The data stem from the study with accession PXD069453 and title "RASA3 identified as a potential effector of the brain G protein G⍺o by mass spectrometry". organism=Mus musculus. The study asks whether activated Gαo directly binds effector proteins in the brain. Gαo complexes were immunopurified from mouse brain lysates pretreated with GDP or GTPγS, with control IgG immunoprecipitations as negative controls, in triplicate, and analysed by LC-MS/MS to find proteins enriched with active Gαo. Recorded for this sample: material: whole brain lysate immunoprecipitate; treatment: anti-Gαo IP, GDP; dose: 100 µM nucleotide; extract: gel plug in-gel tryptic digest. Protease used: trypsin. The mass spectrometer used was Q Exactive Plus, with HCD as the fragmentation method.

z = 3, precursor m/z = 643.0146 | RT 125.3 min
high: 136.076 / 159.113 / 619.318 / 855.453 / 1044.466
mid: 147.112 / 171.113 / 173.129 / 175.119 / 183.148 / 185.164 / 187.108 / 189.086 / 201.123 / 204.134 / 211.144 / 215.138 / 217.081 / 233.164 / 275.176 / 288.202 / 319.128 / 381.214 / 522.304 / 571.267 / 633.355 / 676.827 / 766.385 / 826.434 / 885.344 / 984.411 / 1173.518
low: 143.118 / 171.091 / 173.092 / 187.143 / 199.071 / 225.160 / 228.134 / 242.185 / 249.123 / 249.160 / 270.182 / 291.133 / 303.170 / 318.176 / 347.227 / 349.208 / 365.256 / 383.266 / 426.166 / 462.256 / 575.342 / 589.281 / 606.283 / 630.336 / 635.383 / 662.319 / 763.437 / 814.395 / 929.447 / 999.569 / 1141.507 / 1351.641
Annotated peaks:
  147.112 y1 +K
  347.227 y3 +SL
  462.256 y4 +D
  575.342 y5 +L
  826.434 y7 +NH
  171.113 b1 +(+42.01)-K
  270.182 b2 +V
  383.266 b3 +I
  365.256 b3-H2O
  143.118 a1
  242.185 a2
Peptide: (+42.01)-KVITAFNDGLNHLDSLK - low
Neutral mass: 1926.022 Da